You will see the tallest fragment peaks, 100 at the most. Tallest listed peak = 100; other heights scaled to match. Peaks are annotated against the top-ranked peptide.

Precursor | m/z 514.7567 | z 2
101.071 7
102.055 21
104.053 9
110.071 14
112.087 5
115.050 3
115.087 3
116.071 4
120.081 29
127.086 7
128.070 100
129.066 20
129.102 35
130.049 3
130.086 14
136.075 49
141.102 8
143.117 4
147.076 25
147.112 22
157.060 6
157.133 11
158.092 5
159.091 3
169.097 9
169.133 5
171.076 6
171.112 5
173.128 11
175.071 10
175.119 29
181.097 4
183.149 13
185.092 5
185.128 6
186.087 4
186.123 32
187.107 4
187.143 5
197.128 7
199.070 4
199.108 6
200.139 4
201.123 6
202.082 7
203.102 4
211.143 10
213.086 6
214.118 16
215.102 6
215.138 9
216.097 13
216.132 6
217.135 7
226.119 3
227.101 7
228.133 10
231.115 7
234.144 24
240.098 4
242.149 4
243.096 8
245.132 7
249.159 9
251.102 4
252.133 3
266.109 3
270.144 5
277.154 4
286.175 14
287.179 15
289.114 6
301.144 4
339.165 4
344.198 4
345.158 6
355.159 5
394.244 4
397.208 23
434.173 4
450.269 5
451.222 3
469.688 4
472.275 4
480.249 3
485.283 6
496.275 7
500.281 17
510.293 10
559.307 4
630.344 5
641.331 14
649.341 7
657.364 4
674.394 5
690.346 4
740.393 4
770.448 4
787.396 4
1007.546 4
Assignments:
- y(1), 147.11
- y(2), 234.14
- y(3), 397.21
- y(4), 510.29
- y(5), 641.33
- y(6), 740.39
- b(2), 175.07
- b(3), 289.11
- y(1)-H2O, 129.10
- y(1)-NH3, 130.09
- y(2)-H2O, 216.13
- b(2)-H2O, 157.06
- a(2), 147.08
- VML internal, 344.20
- NVM internal, 345.16
- imm. M, 104.05
- imm. Y, 136.08
Best hit: SSNVMLYSK
Reliability: 99%
Alternatives: none found
Chemical formula: C44H73N11O15S
Monoisotopic mass: 1027.5008 Da
Precursor error: -1.9 ppm
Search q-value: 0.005
Cleavage: one end was not made by the enzyme
Residues whose order the peaks leave open: none

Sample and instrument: The sample was prepared from Arabidopsis thaliana. Digestion: trypsin. Spectra from Q Exactive Plus, fragmentation method HCD.